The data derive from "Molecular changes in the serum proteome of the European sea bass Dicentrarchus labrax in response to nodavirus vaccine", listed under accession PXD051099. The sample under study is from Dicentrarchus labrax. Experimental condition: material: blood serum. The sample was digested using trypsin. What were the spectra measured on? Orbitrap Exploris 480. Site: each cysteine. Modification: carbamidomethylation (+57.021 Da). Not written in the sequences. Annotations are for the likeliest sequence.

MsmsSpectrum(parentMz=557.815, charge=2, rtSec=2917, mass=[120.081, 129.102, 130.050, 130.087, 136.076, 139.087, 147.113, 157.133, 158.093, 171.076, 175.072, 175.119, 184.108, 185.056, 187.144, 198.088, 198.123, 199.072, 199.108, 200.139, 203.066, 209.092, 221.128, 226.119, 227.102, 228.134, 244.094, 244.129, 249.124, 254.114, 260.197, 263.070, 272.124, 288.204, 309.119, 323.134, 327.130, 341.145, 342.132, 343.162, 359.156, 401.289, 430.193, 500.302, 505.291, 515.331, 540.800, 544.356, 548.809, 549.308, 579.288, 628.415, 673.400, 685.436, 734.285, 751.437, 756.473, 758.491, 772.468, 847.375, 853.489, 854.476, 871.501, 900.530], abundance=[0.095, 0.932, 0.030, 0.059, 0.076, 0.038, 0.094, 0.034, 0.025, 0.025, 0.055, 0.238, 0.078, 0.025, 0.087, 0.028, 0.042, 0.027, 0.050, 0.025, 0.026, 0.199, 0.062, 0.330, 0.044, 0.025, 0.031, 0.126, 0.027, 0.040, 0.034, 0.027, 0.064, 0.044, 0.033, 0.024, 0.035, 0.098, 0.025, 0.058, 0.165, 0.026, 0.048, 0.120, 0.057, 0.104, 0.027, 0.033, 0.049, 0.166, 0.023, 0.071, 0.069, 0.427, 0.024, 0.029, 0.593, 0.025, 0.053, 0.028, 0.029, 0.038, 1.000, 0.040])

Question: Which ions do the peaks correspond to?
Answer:
mz,ion
175.119,y(1) +R
288.204,y(2) +L
401.289,y(3) +L
515.331,y(4) +N
628.415,y(5) +L
685.436,y(6) +G
756.473,y(7) +A
871.501,y(8) +D
500.302,y(9)++ +K
244.129,b(2) +DK
359.156,b(3) +D
430.193,b(4) +A
158.093,y(1)-NH3
853.489,y(8)-H2O
854.476,y(8)-NH3
226.119,b(2)-H2O
227.102,b(2)-NH3
341.145,b(3)-H2O
342.132,b(3)-NH3
548.809,parent-H2O++
200.139,int. LN-CO
228.134,int. LN
244.094,int. DAG

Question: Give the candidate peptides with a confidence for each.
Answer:
1. DKDAGLNLLR	0.99